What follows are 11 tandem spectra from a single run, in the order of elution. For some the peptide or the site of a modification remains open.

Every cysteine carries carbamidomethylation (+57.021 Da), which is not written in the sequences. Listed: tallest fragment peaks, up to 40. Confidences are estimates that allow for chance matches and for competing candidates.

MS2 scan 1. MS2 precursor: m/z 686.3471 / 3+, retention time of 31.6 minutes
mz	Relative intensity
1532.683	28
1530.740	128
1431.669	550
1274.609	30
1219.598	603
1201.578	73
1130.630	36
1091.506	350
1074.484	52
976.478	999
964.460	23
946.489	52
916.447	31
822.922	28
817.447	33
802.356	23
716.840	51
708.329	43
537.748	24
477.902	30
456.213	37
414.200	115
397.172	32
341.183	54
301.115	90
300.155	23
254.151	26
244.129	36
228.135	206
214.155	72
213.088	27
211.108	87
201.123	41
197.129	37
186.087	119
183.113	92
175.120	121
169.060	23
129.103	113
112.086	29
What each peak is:
ion	m/z
y1 +R	175.120
y8	976.478
y9 +N[Deamidated]	1091.506
y10 +K	1219.598
y12 +PD	1431.669
y13 +V	1530.740
b2 +LN	228.135
b4 +AD	414.200
y9-NH3	1074.484
y9-NH3++	537.748
y10-H2O	1201.578
b2-NH3	211.108
b4-NH3	397.172
internal NA	186.087
internal VP	197.129
internal PD	213.088
internal DK	244.129
internal ADI	300.155
internal NAD	301.115
internal PDK	341.183
internal PDKN[Deamidated]	456.213
imm. R-NH3	112.086
Hits: {"LNADIVPDKN[Deamidated]GNMTQNRR": "75%"}

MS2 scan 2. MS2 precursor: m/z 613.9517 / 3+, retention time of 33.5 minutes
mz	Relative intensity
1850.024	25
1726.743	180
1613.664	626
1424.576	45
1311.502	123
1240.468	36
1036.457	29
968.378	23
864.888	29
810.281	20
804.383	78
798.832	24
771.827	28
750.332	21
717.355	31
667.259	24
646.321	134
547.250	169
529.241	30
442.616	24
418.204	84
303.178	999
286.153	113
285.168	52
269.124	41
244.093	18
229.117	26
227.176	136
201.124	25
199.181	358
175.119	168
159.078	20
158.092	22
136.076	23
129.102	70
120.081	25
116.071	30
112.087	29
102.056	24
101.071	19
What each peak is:
ion	m/z
y1 +R	175.119
y2 +Q	303.178
y3 +D	418.204
y4 +E	547.250
y5 +V	646.321
y6 +A	717.355
y7 +S	804.383
y13++	771.827
y14 +A	1613.664
y15 +L	1726.743
b2 +IL	227.176
b9	1036.457
y1-NH3	158.092
y2-H2O	285.168
y2-NH3	286.153
y4-H2O	529.241
y14-NH3++	798.832
a2	199.181
internal SA	159.078
internal VE-CO	201.124
internal VE	229.117
internal DQ	244.093
imm. Q	101.071
imm. E	102.056
imm. R-NH3	112.087
Hits: {"ILANTQEEDSAVEDQR with a sodium ion in place of a proton (+21.982 Da) (unlocalised)": "90%"}

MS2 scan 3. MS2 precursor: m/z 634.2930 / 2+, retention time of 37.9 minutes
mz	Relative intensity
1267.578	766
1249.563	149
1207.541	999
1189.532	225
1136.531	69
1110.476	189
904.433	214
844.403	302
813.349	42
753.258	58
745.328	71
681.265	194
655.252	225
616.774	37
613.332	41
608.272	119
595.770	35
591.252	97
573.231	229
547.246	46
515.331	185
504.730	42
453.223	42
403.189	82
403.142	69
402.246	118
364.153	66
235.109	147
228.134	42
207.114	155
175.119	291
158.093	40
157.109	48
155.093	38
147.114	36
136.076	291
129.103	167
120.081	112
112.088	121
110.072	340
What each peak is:
ion	m/z
y1 +R	175.119
y4 +GIG	402.246
y5 +L	515.331
y7++ +HD[Cation:Ca]	403.189
y8 +V	904.433
b2 +AY	235.109
b3 +E	364.153
b6 +VHD[Cation:Ca]	753.258
b10++	547.246
y1-H2O	157.109
y1-NH3	158.093
a2	207.114
precursor	1267.578
internal GIG	228.134
imm. H	110.072
imm. R-NH3	112.088
imm. Y	136.076
Hits: {"AYEVHDLGIGR with a calcium ion in place of two protons (+37.947 Da) (unlocalised)": "90%"}

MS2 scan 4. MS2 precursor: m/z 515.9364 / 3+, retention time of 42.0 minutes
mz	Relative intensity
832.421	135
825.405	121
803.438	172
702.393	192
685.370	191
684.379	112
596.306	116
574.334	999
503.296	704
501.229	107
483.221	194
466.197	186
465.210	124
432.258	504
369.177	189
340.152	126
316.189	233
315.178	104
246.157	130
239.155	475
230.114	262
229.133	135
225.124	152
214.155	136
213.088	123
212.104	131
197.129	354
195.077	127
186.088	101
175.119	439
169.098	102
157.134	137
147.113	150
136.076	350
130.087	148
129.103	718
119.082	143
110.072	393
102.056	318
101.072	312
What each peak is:
ion	m/z
y1 +R	175.119
y2 +A	246.157
y4 +SV	432.258
y5 +A	503.296
y6 +A	574.334
y7 +Q	702.393
y8 +T	803.438
b5	501.229
y2-NH3	229.133
y7-H2O	684.379
y7-NH3	685.370
b2-NH3	225.124
b3-NH3	340.152
b5-H2O	483.221
b6-H2O	596.306
a1	101.072
a2	214.155
internal TQ-H2O	212.104
internal TQ	230.114
imm. E	102.056
Hits: {"QLN[Deamidated]GSIETQAASVAR": "90%"}
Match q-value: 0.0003; Order not shown by the fragments: Q1-S5, I6-E7, S12-V13

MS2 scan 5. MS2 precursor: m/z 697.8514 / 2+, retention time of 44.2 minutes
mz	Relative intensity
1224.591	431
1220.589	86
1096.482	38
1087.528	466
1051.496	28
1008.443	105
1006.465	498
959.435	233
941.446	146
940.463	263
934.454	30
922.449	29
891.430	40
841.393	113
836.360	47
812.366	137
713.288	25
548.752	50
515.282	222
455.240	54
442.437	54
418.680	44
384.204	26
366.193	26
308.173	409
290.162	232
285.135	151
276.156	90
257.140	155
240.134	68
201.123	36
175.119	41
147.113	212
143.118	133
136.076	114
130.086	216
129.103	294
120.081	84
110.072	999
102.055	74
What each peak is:
ion	m/z
y1 +K	147.113
y2 +E	276.156
y7	841.393
y8 +V	940.463
y9 +F	1087.528
y10 +H	1224.591
b3 +AVH	308.173
b4 +F	455.240
b9	1006.465
y1-H2O	129.103
y1-NH3	130.086
y8-H2O	922.449
b3-H2O	290.162
a2	143.118
internal HF-CO	257.140
internal HF	285.135
internal VHF	384.204
imm. E	102.055
imm. H	110.072
imm. F	120.081
Hits: {"AVHFVSVEDIEK with a sodium ion in place of a proton (+21.982 Da) (unlocalised)": "90%"}

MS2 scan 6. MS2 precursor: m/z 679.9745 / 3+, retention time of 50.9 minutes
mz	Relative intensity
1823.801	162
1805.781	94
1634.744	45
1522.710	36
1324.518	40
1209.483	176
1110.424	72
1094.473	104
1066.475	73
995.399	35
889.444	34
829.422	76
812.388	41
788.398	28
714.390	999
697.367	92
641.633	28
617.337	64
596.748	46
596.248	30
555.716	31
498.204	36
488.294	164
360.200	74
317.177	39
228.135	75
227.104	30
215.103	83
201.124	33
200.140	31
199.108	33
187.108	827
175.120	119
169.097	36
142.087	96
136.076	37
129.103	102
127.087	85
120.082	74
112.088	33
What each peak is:
ion	m/z
y1 +R	175.120
y3 +AN	360.200
y4 +K	488.294
y5 +E	617.337
y6 +P	714.390
y7 +D	829.422
y16	1823.801
y17+++ +V	641.633
b2 +DV	215.103
b10	1094.473
b11 +D	1209.483
b12 +D	1324.518
y6-NH3	697.367
y7-NH3	812.388
y16-H2O	1805.781
a2	187.108
a10	1066.475
internal PE-CO	199.108
internal KA	200.140
internal SI	201.124
internal PE	227.104
internal LN	228.135
imm. R-NH3	112.088
Hits: {"DVGDESILNIDDPEKANR and a calcium ion in place of two protons (+37.947 Da), position not fixed by the fragments": "40%"}

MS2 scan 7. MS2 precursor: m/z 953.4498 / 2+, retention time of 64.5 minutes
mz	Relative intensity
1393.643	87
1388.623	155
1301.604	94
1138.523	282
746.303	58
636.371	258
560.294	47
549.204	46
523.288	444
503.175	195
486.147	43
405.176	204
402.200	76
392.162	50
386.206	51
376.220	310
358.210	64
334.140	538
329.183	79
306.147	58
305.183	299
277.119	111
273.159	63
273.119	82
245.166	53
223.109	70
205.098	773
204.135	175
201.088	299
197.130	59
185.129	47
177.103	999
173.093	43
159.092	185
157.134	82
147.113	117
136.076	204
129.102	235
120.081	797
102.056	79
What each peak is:
ion	m/z
y1 +K	147.113
y2 +G	204.135
y3 +T	305.183
y4 +A	376.220
y5 +F	523.288
y6 +L	636.371
y12	1301.604
y13 +S	1388.623
b2 +GF	205.098
b3 +E	334.140
b4 +A	405.176
y1-H2O	129.102
y4-H2O	358.210
a2	177.103
a3	306.147
internal AL-CO	157.134
internal AT	173.093
internal AL	185.129
internal EA	201.088
internal SNA	273.119
internal FE	277.119
internal SNAL	386.206
imm. E	102.056
imm. F	120.081
imm. Y	136.076
Hits: {"GFEALSYN[Deamidated]DSNALFATGK": "55%", "GFEALSYNDSN[Deamidated]ALFATGK": "40%"}
The site of the modification is ambiguous.

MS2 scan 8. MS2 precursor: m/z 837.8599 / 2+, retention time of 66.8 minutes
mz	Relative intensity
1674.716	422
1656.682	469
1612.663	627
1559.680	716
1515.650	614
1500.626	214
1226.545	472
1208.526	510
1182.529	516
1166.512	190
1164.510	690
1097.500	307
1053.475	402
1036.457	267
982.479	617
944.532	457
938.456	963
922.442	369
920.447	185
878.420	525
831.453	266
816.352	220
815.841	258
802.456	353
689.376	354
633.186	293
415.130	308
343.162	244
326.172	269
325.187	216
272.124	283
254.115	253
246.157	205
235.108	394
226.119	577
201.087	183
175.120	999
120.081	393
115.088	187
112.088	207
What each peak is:
ion	m/z
y1 +R	175.120
y2 +A	246.157
y7	831.453
y8 +I	944.532
y9 +D[Cation:Ca]	1097.500
y10 +E	1226.545
y13 +FAD	1559.680
y10-H2O	1208.526
a2	235.108
precursor	1674.716
imm. R-NH3	112.088
imm. F	120.081
Hits: {"DFADEDIWGIQTAR + a calcium ion in place of two protons (+37.947 Da) (site open)": "90%"}

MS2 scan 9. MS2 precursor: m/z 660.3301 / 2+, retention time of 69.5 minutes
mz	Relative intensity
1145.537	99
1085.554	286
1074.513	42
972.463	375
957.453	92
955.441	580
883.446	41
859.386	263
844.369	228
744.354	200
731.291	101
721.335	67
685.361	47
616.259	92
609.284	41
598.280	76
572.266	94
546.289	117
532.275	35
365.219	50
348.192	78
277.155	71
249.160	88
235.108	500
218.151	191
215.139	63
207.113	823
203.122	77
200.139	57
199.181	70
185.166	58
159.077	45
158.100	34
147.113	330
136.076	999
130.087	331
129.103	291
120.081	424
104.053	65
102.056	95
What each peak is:
ion	m/z
y1 +K	147.113
y2 +A	218.151
y3 +F	365.219
y5 +ED	609.284
y7 +D[Cation:Na]L	859.386
y8 +L	972.463
y9 +L	1085.554
b2 +AY	235.108
b3 +L	348.192
b5 +LD[Cation:Na]	598.280
b8 +LED	955.441
y1-H2O	129.103
y1-NH3	130.087
y2-H2O	200.139
a2	207.113
internal YL-CO	249.160
internal YL	277.155
imm. E	102.056
imm. F	120.081
imm. Y	136.076
Hits: {"AYLLDLEDFAK and a sodium ion in place of a proton (+21.982 Da), position not fixed by the fragments": "90%"}

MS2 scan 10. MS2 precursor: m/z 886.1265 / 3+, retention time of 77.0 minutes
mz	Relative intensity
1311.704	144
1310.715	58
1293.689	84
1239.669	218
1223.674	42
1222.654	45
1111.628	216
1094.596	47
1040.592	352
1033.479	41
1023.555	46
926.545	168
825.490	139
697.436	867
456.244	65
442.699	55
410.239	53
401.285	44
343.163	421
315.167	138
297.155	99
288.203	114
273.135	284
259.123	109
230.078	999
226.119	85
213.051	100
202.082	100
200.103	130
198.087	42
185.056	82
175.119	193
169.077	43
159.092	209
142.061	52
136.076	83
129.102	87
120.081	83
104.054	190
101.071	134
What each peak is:
ion	m/z
y1 +R	175.119
y2 +L	288.203
y3 +I	401.285
y6 +PQA	697.436
y7 +Q	825.490
y8 +T	926.545
y9 +N	1040.592
y10 +A	1111.628
y11 +Q	1239.669
y12 +A	1310.715
b2 +N[Deamidated]N	230.078
b3 +I	343.163
b4 +L	456.244
y9-NH3	1023.555
y10-NH3	1094.596
y11-NH3	1222.654
y12-NH3	1293.689
b2-NH3	213.051
a2	202.082
a3	315.167
internal AQ	200.103
internal QP	226.119
internal PQA	297.155
internal PQAI	410.239
imm. Q	101.071
imm. M	104.054
Hits: {"N[Deamidated]NILQQSTMAMLAQANTQPQAILR": "50%", "NN[Deamidated]ILQQSTMAMLAQANTQPQAILR": "45%"}
The site of the modification is ambiguous.

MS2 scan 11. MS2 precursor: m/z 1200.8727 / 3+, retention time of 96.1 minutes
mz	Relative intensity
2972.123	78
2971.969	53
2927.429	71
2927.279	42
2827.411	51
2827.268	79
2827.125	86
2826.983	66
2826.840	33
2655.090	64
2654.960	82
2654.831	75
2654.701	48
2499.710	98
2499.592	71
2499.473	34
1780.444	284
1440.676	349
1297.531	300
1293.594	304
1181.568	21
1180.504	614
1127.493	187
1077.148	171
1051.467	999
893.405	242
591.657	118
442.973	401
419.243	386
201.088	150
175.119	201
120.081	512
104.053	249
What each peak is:
ion	m/z
y1 +R	175.119
y3 +MI	419.243
y7	893.405
y9 +GT	1051.467
y10 +E	1180.504
y11 +L	1293.594
y12 +F	1440.676
b11	1297.531
internal AE	201.088
imm. M	104.053
imm. F	120.081
Hits: {"YREEMLDAASMFSDELAEAFLEGTETEDMIR selected as M+1": "90%"}
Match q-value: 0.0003; Order not shown by the fragments: Y1-M11, F12-A19, G23-T24, E25-D28, M29-I30

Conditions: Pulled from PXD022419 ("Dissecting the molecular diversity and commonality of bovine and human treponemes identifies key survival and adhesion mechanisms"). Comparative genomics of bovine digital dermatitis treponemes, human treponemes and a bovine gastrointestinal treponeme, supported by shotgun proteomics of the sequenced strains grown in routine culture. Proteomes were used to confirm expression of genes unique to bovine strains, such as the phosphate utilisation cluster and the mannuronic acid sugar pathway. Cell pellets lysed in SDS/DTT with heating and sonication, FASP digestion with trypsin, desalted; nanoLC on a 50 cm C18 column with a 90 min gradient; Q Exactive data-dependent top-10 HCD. Recorded for this sample: material: cell pellet. The peptides come from proteins digested with trypsin. Instrument = Q Exactive.